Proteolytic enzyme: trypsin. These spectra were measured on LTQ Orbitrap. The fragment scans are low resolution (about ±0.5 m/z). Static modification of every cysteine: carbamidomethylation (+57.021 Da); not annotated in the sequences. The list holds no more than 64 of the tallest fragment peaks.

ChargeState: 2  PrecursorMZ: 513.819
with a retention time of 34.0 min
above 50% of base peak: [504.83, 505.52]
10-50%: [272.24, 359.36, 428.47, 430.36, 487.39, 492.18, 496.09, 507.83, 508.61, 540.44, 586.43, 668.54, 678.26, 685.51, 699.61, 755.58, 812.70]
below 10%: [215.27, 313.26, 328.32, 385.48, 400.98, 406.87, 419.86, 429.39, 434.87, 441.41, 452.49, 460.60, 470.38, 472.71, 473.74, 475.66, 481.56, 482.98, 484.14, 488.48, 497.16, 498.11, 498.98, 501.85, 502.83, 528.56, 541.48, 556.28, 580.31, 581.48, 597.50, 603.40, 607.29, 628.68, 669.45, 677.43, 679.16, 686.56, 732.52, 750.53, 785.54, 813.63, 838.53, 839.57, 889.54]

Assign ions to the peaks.
* 272.24 = y2
* 359.36 = y3
* 430.36 = y4
* 487.39 = y5
* 586.43 = y6
* 699.61 = y7
* 812.70 = y8
* 406.87 = y8^2
* 215.27 = b2
* 328.32 = b3
* 441.41 = b4
* 540.44 = b5
* 597.50 = b6
* 668.54 = b7
* 755.58 = b8
* 470.38 = y5-NH3
* 504.83 = precursor-H2O^2
* 488.48 = y5 13C
* 541.48 = b5 13C
* 669.45 = b7 13C
* 813.63 = y8 13C

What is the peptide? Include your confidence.
TLILVGASPR - high, 99%